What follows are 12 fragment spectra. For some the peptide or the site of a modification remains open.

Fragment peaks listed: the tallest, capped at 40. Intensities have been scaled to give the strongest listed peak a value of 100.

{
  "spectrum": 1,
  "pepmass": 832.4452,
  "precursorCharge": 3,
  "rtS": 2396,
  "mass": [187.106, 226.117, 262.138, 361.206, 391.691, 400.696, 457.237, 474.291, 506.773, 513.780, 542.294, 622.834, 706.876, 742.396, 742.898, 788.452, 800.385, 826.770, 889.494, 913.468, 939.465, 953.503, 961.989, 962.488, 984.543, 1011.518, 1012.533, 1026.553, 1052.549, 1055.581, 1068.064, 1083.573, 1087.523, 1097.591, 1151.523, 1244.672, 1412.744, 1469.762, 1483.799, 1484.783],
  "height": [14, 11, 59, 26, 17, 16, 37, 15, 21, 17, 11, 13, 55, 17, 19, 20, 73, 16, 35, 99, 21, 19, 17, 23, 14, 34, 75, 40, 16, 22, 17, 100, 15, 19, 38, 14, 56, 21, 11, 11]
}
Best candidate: NREELSALVAPAFAHTSQVLVDK, near certain
Modified residues: none; Monoisotopic mass: 2494.3180 Da; Source protein: Multifunctional protein CAD (CAD, P27708); Stretches of unproven order: N1-A7, P11-A12, S17-Q18, D22-K23
Labelled peaks: y2 (262.138); y3 (361.206); y4 (474.291); y7 (788.452); y8 (889.494); y9 (1026.553); y9²⁺ (513.780); y10 (1097.591); y11²⁺ (622.834); y13 (1412.744); y13²⁺ (706.876); y14²⁺ (742.396); b7 (800.385); b7²⁺ (400.696); b8 (913.468); b8²⁺ (457.237); b9 (1012.533); b9²⁺ (506.773); b10 (1083.573); b10²⁺ (542.294); b14 (1469.762); b18²⁺ (961.989); b19²⁺ (1011.518); b20²⁺ (1068.064); b7-H2O²⁺ (391.691); a9 (984.543); a10 (1055.581); precursor-NH3³⁺ (826.770); y14²⁺ iso1 (742.898); b18²⁺ iso1 (962.488)

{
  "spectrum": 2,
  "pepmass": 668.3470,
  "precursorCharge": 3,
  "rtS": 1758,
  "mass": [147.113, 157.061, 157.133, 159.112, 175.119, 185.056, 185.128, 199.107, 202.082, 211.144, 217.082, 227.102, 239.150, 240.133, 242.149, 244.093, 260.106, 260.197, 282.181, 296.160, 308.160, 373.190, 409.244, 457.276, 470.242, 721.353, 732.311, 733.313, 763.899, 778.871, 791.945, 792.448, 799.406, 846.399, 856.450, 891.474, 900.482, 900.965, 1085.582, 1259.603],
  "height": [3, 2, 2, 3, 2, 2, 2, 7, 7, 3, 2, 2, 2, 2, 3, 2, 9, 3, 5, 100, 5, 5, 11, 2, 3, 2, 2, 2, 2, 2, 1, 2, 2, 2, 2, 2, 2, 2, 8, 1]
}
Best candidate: SNTDGALQKPSNEGVIEIK picked at isotope +3, likely / SNTDGALQ[Deamidated]KPSNEGVIEIK picked at isotope +2, long shot
Source protein: DNA-binding protein RFX7 (RFX7, Q2KHR2)
Labelled peaks for the first candidate: y1 (147.113); y2 (260.197); y10 (1085.582); y15²⁺ (791.945); b2 (202.082); y17-NH3²⁺ (891.474); b2-NH3 (185.056); y15²⁺ iso1 (792.448)

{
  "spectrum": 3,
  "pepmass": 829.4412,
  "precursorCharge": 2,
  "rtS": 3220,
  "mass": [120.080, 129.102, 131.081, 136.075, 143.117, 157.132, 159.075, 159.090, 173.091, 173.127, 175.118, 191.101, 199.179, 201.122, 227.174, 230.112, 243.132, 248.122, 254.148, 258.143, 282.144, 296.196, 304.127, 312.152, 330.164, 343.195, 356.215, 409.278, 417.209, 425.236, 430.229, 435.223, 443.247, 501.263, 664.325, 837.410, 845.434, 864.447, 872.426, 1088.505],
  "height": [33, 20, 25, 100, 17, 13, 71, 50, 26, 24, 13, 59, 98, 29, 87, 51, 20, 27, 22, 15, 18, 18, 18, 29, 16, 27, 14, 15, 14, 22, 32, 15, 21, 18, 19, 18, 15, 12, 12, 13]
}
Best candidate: LLESLGYSLYASLGTA, very likely
Modified residues: none; Monoisotopic mass: 1656.8611 Da; Source protein: Multifunctional protein CAD (CAD, P27708); Stretches of unproven order: L5-L13, T15-A16
Labelled peaks: y2 (191.101); y3 (248.122); b2 (227.174); b3 (356.215); b4 (443.247); y2-H2O (173.091); y3-H2O (230.112); y4-H2O (343.195); y5-H2O (430.229); y6-H2O (501.263); y7-H2O (664.325); y9-H2O (864.447); b4-H2O (425.236); b8-H2O (845.434); a2 (199.179); AS-CO internal (131.081); AS internal (159.075); SL-CO internal (173.127); SL internal (201.122); LE internal (243.132); SLG internal (258.143); LES-H2O internal (312.152); LES internal (330.164); SLYA internal (435.223); Imm-Y (136.075)

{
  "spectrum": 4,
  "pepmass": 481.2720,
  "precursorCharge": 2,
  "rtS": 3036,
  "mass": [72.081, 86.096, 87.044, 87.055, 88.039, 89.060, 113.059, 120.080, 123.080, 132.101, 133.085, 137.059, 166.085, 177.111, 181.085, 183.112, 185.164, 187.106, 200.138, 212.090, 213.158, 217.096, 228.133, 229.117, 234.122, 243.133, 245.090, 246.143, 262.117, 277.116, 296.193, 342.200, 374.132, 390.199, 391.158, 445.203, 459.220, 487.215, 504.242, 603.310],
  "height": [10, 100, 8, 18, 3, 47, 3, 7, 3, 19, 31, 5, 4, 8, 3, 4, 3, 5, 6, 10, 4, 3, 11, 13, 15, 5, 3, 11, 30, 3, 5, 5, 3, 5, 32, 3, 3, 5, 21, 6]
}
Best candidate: NFELVINL, near certain
Modified residues: none; Monoisotopic mass: 960.5280 Da; Source protein: Multifunctional protein CAD (CAD, P27708); Stretches of unproven order: N1-F2
Labelled peaks: y1 (132.101); y2 (246.143); b2 (262.117); b3 (391.158); b4 (504.242); b5 (603.310); y2-H2O (228.133); y2-NH3 (229.117); y3-NH3 (342.200); b2-NH3 (245.090); b3-NH3 (374.132); b4-NH3 (487.215); a1 (87.055); a2 (234.122); LV-CO internal (185.164); LV internal (213.158); EL internal (243.133); FE internal (277.116); FEL internal (390.199); Imm-V (72.081); Imm-L/I (86.096); Imm-F (120.080)

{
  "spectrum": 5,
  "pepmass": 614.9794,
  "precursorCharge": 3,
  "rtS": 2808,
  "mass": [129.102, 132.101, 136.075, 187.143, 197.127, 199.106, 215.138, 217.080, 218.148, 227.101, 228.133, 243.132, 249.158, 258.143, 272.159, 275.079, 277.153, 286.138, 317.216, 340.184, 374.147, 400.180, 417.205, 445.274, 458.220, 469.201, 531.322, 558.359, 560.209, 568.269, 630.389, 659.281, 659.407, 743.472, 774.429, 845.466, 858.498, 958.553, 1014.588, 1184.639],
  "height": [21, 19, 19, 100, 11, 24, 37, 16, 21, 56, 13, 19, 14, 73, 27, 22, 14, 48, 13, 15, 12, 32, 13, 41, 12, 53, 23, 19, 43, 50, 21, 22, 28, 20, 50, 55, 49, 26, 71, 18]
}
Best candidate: [Carbamidomethyl]-DLNC[Carbamidomethyl]VPEIADTLGAVAK, likely / D[Carbamidomethyl]LNC[Carbamidomethyl]VPEIADTLGAVAK, long shot
Labelled peaks for the first candidate: y2 (218.148); y3 (317.216); y5 (445.274); y6 (558.359); y7 (659.407); y8 (774.429); y9 (845.466); y10 (958.553); y12 (1184.639); b2 (286.138); b3 (400.180); b4 (560.209); b5 (659.281); y1-H2O (129.102); a2 (258.143); GAV internal (228.133); TLG internal (272.159); PEI internal (340.184); NC[Carbamidomethyl]V internal (374.147)

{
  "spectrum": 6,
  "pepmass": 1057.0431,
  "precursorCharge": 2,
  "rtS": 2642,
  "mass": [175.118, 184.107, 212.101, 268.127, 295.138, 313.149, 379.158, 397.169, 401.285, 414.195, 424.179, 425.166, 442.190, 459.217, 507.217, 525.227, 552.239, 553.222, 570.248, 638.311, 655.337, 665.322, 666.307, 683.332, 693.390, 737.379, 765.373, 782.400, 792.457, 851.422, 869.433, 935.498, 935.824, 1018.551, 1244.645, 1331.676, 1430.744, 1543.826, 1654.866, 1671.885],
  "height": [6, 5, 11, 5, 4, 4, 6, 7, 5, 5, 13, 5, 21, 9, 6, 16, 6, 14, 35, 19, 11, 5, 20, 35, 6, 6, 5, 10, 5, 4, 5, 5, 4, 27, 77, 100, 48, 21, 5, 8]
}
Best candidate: [Carbamidomethyl]-GPTEQLVSPEPEVYEILR, toss-up
Labelled peaks: y1 (175.118); y3 (401.285); y5 (693.390); y6 (792.457); y8 (1018.551); y10 (1244.645); y11 (1331.676); y12 (1430.744); y13 (1543.826); y14 (1671.885); b2 (212.101); b3 (313.149); b4 (442.190); b5 (570.248); b6 (683.332); b7 (782.400); b8 (869.433); y14-NH3 (1654.866); b3-H2O (295.138); b4-H2O (424.179); b5-H2O (552.239); b5-NH3 (553.222); b6-H2O (665.322); b6-NH3 (666.307); b7-NH3 (765.373); b8-H2O (851.422); a2 (184.107); a4 (414.195); a6 (655.337)

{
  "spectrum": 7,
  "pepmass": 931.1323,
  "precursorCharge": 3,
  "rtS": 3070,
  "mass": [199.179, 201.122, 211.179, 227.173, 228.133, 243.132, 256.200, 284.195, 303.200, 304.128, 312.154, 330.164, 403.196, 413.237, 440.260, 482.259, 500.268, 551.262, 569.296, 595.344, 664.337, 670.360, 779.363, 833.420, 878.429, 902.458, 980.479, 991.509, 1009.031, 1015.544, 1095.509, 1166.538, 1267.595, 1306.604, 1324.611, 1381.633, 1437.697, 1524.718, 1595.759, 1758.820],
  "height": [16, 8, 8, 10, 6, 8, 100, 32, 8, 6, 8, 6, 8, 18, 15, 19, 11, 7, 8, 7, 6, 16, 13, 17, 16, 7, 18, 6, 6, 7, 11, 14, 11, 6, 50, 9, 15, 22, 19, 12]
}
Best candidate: [Carbamidomethyl]-LLESLGYSLYASLGTADFYTEHGVK, likely
Labelled peaks: y3 (303.200); y4 (440.260); y5 (569.296); y6 (670.360); y7 (833.420); y8 (980.479); y9 (1095.509); y10 (1166.538); y11 (1267.595); y12 (1324.611); y13 (1437.697); y14 (1524.718); y15 (1595.759); y16 (1758.820); b2 (284.195); b3 (413.237); b4 (500.268); y12-H2O (1306.604); b4-H2O (482.259); b5-H2O (595.344); b8-H2O (902.458); b9-H2O (1015.544); a2 (256.200); SL internal (201.122); LE internal (243.132); LES-H2O internal (312.154); LES internal (330.164)

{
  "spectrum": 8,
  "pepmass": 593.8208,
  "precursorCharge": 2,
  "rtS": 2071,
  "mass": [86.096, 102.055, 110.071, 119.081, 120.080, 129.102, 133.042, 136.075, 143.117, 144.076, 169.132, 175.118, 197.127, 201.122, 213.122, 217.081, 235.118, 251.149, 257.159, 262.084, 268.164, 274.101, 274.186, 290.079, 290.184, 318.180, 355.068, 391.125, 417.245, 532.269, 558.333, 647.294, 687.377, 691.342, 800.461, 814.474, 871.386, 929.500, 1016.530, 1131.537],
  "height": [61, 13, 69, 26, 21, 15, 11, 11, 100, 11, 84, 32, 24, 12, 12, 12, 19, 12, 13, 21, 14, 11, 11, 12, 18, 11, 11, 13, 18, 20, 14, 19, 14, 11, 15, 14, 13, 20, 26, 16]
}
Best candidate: SEGVALLQDVR, likely
Labelled peaks: y1 (175.118); y2 (274.186); y7 (814.474); b2 (217.081); b3 (274.101); y2-NH3 (257.159); Imm-L/I (86.096); Imm-E (102.055)

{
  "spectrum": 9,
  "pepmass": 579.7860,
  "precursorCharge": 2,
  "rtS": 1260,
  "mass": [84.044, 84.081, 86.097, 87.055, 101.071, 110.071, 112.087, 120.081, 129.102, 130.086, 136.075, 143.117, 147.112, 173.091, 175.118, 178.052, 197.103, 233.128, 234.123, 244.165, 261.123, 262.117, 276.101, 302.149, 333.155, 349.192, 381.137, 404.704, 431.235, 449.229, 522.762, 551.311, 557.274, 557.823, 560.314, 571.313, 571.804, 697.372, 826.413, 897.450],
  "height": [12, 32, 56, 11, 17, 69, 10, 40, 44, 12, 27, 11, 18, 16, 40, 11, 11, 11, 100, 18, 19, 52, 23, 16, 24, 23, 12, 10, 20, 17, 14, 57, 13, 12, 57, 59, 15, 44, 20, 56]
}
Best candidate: [Carbamidomethyl]-GFAEHGTLNR, very likely
Modified residues: carbamidomethylation on the N-terminus; Monoisotopic mass: 1157.5578 Da; Source protein: Transcription factor E4F1 (E4F1, Q66K89); Stretches of unproven order: G6-N9
Labelled peaks: y1 (175.118); y5 (560.314); y6 (697.372); y6²⁺ (349.192); y7 (826.413); y8 (897.450); y8²⁺ (449.229); y9²⁺ (522.762); b2 (262.117); b3 (333.155); y7-H2O²⁺ (404.704); a1 (87.055); a2 (234.123); Imm-E-H2O (84.044); Imm-L/I (86.097); Imm-H (110.071); Imm-R-NH3 (112.087); Imm-F (120.081)

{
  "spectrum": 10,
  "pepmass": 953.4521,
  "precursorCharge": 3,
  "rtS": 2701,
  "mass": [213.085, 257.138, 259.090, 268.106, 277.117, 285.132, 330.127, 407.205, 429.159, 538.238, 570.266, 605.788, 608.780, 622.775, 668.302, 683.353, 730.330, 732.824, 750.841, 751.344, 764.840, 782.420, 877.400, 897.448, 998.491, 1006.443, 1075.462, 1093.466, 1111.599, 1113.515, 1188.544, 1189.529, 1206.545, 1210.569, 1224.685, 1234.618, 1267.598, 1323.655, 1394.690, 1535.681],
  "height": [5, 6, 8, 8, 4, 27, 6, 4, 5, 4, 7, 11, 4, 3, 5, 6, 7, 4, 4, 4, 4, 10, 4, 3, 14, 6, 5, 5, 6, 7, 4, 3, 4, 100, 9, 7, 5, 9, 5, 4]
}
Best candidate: [Carbamidomethyl]-GTKQEEFESIEEALPDTDVLYMTR, toss-up / GTK[Carbamidomethyl]QEEFESIEEALPDTDVLYMTR, long shot / GTKQE[Carbamidomethyl]EFESIEEALPDTDVLYMTR, long shot / GTKQEE[Carbamidomethyl]FESIEEALPDTDVLYMTR, long shot
Labelled peaks for the first candidate: y3 (407.205); y4 (570.266); y5 (683.353); y6 (782.420); y7 (897.448); y8 (998.491); y9 (1113.515); y10 (1210.569); y10²⁺ (605.788); y11 (1323.655); y12 (1394.690); b6 (730.330); b7 (877.400); b8 (1006.443); b9 (1093.466); b10 (1206.545); b11²⁺ (668.302); b12²⁺ (732.824); b13 (1535.681); b9-H2O (1075.462); b9-H2O²⁺ (538.238); b10-H2O (1188.544); b10-NH3 (1189.529); PD internal (213.085); EE internal (259.090); EF internal (277.117); EEA internal (330.127); PDTD internal (429.159)

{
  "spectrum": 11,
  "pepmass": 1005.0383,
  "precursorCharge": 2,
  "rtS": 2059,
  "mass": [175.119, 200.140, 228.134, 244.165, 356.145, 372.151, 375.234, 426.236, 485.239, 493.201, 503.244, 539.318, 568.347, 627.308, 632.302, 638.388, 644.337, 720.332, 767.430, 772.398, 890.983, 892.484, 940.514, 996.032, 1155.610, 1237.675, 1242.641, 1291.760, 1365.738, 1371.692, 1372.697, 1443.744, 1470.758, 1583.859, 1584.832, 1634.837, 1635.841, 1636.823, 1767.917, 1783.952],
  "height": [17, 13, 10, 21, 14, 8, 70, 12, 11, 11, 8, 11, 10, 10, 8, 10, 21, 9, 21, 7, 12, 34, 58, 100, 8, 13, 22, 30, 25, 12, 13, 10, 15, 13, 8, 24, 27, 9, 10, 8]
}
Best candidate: AVLHVHGGGGPRVQVSPE[Carbamidomethyl]R, long shot
Labelled peaks: y1 (175.119); y5 (644.337); y6 (772.398); b13 (1237.675); b14 (1365.738); y5-NH3 (627.308); b16-H2O²⁺ (767.430); precursor-H2O²⁺ (996.032)

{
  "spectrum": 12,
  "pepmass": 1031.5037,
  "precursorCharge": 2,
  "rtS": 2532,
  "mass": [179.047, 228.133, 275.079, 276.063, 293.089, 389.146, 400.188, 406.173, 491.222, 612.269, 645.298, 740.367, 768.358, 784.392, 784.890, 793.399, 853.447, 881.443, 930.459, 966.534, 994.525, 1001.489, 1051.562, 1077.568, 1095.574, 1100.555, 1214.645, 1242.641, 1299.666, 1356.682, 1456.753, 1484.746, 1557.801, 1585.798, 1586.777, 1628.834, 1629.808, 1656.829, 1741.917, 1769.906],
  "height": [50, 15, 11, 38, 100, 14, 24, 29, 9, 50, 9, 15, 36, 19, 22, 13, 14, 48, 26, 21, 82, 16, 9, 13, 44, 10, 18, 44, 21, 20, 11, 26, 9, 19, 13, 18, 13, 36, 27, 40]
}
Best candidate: NERPDGVLLTFGGQTALNC[Carbamidomethyl], near certain
Modified residues: carbamidomethylation on C19; Monoisotopic mass: 2060.9949 Da; Source protein: Multifunctional protein CAD (CAD, P27708); Stretches of unproven order: N1-R3, P4-D5, G6-V7
Labelled peaks: y1 (179.047); y2 (293.089); y3 (406.173); b3 (400.188); b5 (612.269); b7 (768.358); b8 (881.443); b9 (994.525); b10 (1095.574); b11 (1242.641); b12 (1299.666); b13 (1356.682); b14 (1484.746); b15 (1585.798); b15²⁺ (793.399); b16 (1656.829); b17 (1769.906); y2-H2O (275.079); y2-NH3 (276.063); y3-NH3 (389.146); b10-H2O (1077.568); b15-H2O²⁺ (784.392); b15-NH3²⁺ (784.890); a7 (740.367); a8 (853.447); a9 (966.534); a11 (1214.645); a14 (1456.753); a15 (1557.801); a16 (1628.834); a17 (1741.917); LN internal (228.133)

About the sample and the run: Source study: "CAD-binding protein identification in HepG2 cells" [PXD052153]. The sample is from Homo sapiens. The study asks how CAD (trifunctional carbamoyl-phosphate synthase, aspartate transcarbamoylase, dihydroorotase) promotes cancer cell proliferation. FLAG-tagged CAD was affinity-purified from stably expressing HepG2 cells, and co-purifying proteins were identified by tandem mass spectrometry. Recorded for this sample: strain: HepG2; material: cell lysate; genotype: stable expression of FLAG-tagged CAD; treatment: pull-down with bait FLAG-CAD; extract: anti-FLAG M2 affinity purification, on-bead tryptic digest. The proteins underwent trypsin digestion. Run on Q Exactive, fragmented with HCD.